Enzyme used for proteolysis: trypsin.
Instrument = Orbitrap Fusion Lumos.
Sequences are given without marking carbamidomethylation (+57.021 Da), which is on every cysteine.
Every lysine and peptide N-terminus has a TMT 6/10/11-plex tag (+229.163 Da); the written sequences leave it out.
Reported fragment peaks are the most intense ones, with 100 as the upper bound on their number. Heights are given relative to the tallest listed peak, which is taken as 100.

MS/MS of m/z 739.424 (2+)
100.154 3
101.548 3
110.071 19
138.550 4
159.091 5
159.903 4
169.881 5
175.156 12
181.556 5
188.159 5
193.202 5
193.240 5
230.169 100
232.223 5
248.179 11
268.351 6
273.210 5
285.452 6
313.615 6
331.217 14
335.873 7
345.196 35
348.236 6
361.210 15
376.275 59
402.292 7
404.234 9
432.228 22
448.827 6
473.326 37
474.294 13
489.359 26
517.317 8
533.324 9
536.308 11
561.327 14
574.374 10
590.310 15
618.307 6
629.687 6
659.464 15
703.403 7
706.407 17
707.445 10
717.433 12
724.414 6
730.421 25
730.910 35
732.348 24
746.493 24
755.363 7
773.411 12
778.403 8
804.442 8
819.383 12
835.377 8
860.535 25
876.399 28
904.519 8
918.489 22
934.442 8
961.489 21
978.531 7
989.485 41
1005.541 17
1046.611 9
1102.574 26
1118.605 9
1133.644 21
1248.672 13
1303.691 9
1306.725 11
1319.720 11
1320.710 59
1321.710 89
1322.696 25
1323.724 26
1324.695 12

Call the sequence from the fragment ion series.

Neutral precursor mass: 1476.833 Da, from m/z 739.424 at charge 2+.

The y series goes from the C-terminus, and its starting value is water plus a proton (19.018):
y1 376.275: +357.257 = K(+229.16)
y2 489.359: +113.084 = L/I
y4 659.464: +170.105 = a gap consistent with A + V, or G + L/I
y5 746.493: +87.029 = S
y6 860.535: +114.042 = N
y7 1046.611: +186.076 = W
y8 1133.644: +87.033 = S
Difference between MH+ and the last y ion: 344.20 = D with the terminal +229.16

b ladder, starting at 1.007 for a proton, read from the N-terminus:
b1 345.196: +344.189 = D with the terminal +229.16
b2 432.228: +87.032 = S
b3 618.307: +186.079 = W
b4 732.348: +114.041 = N
b5 819.383: +87.035 = S
b6 876.399: +57.016 = G
b7 989.485: +113.086 = L/I
b8 1102.574: +113.089 = L/I
Final b -> MH+ less water: 357.26 = K(+229.16)

For the matched peptide, DSWNSGIIK, the calculated mass is 1476.834 Da. The mass differences alone cannot distinguish L from I.

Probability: 99%
Interpreted peaks: 230.169 -> whole tag; 376.275 -> y1; 989.485 -> b7; 730.910 -> precursor-NH3 2+; 345.196 -> b1; 876.399 -> b6; 489.359 -> y2; 1102.574 -> b8; 860.535 -> y6; 730.421 -> precursor-H2O 2+; 732.348 -> b4; 746.493 -> y5; 432.228 -> b2; 1133.644 -> y8; 961.489 -> a7; 590.310 -> a3; 659.464 -> y4; 819.383 -> b5; 404.234 -> a2; 1046.611 -> y7; 618.307 -> b3; 159.091 -> W immonium